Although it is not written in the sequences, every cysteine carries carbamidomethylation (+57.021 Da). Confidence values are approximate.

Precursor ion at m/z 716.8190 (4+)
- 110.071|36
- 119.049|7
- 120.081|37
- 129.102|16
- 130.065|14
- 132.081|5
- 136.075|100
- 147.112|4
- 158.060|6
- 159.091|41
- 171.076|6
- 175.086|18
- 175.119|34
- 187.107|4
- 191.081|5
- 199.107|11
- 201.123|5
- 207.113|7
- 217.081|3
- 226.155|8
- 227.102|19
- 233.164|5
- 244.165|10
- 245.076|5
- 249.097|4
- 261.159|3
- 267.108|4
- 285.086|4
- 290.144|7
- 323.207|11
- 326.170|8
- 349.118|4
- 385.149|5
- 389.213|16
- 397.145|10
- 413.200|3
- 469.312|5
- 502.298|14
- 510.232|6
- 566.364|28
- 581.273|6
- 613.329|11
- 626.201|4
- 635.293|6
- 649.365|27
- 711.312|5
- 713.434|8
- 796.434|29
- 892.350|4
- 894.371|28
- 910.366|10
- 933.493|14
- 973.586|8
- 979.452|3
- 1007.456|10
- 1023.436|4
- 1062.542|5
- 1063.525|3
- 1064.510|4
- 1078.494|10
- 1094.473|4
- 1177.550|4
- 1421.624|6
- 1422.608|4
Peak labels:
136.08 → immonium Y
159.09 → immonium W
120.08 → immonium F
110.07 → immonium H
175.12 → y1
796.43 → y6
649.37 → y5
389.21 → y3
502.30 → y4
933.49 → y7
910.37 → b8
397.15 → int HSGD
290.14 → y2
1421.62 → y11
1062.54 → y8
711.31 → y11^2
245.08 → int DE
233.16 → int FI-CO
1023.44 → b9
1094.47 → b10
267.11 → int EH
1177.55 → y9
892.35 → b8-H2O
249.10 → int EH-H2O
217.08 → int DE-CO
261.16 → int FI
Best hit: (+42.01)-DGWLHSGDIAYWDEDEHFFIVDR, 40% or (+42.01)-DGWLHSGDLAYWDEDEHFFIVDR, 40%
Observed mass: 2863.247 Da

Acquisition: The protease here was trypsin. Instrument and fragmentation method: Q Exactive, HCD.